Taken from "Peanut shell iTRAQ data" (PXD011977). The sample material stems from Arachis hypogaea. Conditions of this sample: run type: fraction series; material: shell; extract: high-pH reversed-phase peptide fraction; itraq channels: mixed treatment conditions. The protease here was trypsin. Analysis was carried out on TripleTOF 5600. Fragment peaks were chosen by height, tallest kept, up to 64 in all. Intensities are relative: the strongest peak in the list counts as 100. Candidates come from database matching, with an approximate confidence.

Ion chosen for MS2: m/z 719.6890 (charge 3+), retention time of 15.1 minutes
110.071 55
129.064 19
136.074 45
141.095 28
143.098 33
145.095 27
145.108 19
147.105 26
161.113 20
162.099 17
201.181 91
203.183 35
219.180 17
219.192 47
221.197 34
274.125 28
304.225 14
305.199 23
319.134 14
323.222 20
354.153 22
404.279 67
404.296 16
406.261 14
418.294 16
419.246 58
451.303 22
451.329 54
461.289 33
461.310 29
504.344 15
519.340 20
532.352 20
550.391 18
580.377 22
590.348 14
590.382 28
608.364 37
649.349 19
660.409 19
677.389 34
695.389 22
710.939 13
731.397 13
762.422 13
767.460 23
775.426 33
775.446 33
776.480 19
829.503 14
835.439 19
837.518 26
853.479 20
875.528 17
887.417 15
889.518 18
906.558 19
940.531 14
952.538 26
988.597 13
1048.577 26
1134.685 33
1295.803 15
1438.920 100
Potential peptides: none found
Neutral mass: 2156.045 Da